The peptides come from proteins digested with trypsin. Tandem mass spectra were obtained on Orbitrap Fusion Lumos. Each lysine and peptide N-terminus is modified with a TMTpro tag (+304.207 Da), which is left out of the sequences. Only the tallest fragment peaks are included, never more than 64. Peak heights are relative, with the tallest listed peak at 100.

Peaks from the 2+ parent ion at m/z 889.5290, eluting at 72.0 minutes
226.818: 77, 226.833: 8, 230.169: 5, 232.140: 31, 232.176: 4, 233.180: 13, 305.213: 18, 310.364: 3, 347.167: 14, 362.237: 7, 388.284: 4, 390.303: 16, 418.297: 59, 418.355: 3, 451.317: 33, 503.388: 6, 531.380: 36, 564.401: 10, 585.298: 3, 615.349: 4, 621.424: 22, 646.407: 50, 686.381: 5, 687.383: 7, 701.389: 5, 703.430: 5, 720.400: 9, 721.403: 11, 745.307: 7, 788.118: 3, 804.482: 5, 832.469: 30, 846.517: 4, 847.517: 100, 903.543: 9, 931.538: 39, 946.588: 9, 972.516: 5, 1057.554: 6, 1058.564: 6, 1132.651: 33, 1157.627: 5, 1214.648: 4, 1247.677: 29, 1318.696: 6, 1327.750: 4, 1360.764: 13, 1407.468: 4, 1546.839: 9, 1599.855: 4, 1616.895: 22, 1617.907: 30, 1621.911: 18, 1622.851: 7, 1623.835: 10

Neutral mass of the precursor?
Taking the proton mass 1.00728 off the m/z and then multiplying by 2 gives 1777.043 Da.

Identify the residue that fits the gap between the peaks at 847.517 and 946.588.
gap=99.071; residue=valine (V); residue mass=99.068

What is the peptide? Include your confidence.
IIN[Deamidated]GEVPEGLK
How sure: almost certain

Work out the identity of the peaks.
305.213 (intact tag) | 390.303 (a1) | 418.297 (b1) | 451.317 (y1) | 503.388 (a2) | 531.380 (b2) | 564.401 (y2) | 621.424 (y3) | 646.407 (b3) | 703.430 (b4) | 804.482 (a5) | 832.469 (b5) | 847.517 (y5) | 903.543 (a6) | 931.538 (b6) | 946.588 (y6) | 1132.651 (y8) | 1157.627 (b8) | 1214.648 (b9) | 1247.677 (y9) | 1327.750 (b10) | 1360.764 (y10)

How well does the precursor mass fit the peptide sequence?
theoretical_mz=889.5314; error=-2.7 ppm.

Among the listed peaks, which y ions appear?
y1, y2, y3, y5, y6, y8, y9 and y10.

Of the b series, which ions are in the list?
b1, b2, b3, b4, b5, b6, b8, b9 and b10.